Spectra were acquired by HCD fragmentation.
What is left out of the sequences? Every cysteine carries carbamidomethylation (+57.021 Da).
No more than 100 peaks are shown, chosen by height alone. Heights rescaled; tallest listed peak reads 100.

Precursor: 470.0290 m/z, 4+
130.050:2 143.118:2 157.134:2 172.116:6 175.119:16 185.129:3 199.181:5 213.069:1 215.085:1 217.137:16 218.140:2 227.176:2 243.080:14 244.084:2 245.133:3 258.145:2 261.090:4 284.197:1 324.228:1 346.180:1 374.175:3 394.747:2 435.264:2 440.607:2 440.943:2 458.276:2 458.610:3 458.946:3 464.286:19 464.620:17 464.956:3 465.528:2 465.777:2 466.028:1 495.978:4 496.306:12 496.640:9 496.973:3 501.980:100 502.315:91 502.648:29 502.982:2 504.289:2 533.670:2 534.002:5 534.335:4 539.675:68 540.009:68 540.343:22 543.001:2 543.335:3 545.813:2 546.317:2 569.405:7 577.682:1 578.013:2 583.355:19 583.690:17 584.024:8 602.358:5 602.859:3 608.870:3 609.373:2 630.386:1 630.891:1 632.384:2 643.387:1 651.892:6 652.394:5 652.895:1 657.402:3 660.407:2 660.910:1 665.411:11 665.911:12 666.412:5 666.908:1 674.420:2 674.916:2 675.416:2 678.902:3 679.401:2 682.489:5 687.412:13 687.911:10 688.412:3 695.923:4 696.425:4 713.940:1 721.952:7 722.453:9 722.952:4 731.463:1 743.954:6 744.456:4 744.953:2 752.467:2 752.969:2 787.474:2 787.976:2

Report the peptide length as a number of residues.
15 amino acid residues.

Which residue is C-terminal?
Arginine, i.e. R.

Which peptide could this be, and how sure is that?
(+42.01)-SMILAVLYRRKNSKR (prob. 0.99)

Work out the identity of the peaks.
175.119: y1 | 504.289: y4 | 632.384: y5 | 394.747: y6^2 | 660.407: y10^2 | 440.607: y10^3 | 695.923: y11^2 | 464.286: y11^3 | 752.467: y12^2 | 501.980: y12^3 | 539.675: y13^3 | 583.355: y14^3 | 130.050: b1 | 261.090: b2 | 374.175: b3 | 687.412: b11^2 | 458.610: b11^3 | 545.813: y8-NH3^2 | 602.358: y9-NH3^2 | 651.892: y10-NH3^2 | 743.954: y12-NH3^2 | 243.080: b2-H2O | 678.902: b11-NH3^2 | 346.180: a3 | 465.528: parent-H2O^4 | 465.777: parent-NH3^4 | 157.134: int LA-CO | 185.129: int LA | 199.181: int IL-CO | 217.137: int MI-CO | 227.176: int IL | 245.133: int MI | 284.197: int LAV | 458.276: int KNSK | 218.140: int MI-CO 13C | 244.084: b2-H2O 13C | 440.943: y10^3 13C | 458.946: b11^3 13C | 464.620: y11^3 13C | 464.956: y11^3 13C2 | 466.028: parent-NH3^4 13C | 502.315: y12^3 13C | 502.648: y12^3 13C2 | 502.982: y12^3 13C3 | 540.009: y13^3 13C | 540.343: y13^3 13C2 | 546.317: y8-NH3^2 13C | 583.690: y14^3 13C | 584.024: y14^3 13C2 | 602.859: y9-NH3^2 13C | 652.394: y10-NH3^2 13C | 652.895: y10-NH3^2 13C2 | 660.910: y10^2 13C | 679.401: b11-NH3^2 13C | 687.911: b11^2 13C | 688.412: b11^2 13C2 | 696.425: y11^2 13C | 744.456: y12-NH3^2 13C | 744.953: y12-NH3^2 13C2 | 752.969: y12^2 13C

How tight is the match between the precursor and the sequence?
Theoretical m/z 470.0280; mass error +2.1 ppm.